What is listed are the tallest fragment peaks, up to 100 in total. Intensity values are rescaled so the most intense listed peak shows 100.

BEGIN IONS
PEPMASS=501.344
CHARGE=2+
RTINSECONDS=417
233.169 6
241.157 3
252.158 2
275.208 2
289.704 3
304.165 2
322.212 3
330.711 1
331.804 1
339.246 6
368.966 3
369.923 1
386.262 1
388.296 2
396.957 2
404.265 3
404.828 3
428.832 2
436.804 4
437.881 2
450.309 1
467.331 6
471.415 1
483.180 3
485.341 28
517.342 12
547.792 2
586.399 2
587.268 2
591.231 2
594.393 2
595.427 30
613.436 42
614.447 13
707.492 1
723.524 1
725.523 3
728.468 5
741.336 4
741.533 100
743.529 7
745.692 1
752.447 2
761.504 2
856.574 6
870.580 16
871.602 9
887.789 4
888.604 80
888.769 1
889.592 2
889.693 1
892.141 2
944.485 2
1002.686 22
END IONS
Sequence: IFKKPLKK 0.99
Modifications: none | Monoisotopic mass: 1000.6797 Da | Intensity explained: 60% | Bond coverage: 6 of 7 | Source protein: Stromal interaction molecule 1 (STIM1, Q13586) | Location: 678-685 | Order not fixed by the main ion series: none
Ions assigned:
233.169,a_2
275.208,y_2
388.296,y_3
404.265,FKK internal
467.331,y_4-H2O
485.341,y_4
517.342,b_4
613.436,y_5
741.533,y_6
888.604,y_7

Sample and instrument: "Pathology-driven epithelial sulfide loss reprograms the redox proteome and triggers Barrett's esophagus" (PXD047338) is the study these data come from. Sample species: Homo sapiens. Conditions of this sample: material: esophageal biopsy. Digest: trypsin. The peptides were measured on timsTOF Pro 2.